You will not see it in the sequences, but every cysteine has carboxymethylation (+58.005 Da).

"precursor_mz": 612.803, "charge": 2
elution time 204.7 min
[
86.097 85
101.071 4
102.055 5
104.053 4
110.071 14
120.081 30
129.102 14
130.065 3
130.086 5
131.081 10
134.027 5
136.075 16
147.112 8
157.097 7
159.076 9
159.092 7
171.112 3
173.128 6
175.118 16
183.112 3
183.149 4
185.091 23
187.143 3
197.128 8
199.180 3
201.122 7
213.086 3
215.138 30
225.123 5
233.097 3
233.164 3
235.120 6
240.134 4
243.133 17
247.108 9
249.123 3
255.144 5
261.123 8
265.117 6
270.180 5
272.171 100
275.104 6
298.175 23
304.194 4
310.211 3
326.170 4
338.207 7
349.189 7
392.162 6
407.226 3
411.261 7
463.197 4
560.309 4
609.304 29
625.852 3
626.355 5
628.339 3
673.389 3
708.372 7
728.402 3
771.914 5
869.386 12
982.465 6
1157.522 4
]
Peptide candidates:
  EIICVPYMAK [0.50]
  ELICVPYMAK [0.50]
These differ only by I and L, which have the same mass.
Observed mass: 1223.591 Da
Annotation (top candidate):
147.112 y(1)
349.189 y(3)
609.304 y(5)
708.372 y(6)
869.386 y(7)
982.465 y(8)
243.133 b(2)
129.102 y(1)-H2O
130.086 y(1)-NH3
201.122 y(2)-NH3
225.123 b(2)-H2O
338.207 b(3)-H2O
102.055 a(1)
215.138 a(2)
392.162 internal-PYM
463.197 internal-PYMA
86.097 imm(L/I)
104.053 imm(M)
136.075 imm(Y)

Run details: The study covers Callithrix jacchus and Mus musculus. Experimental condition: health: normal; time: adult; extract: postsynaptic density fraction. The protein sample was treated with trypsin for digestion. Measured on Q Exactive HF-X (HCD).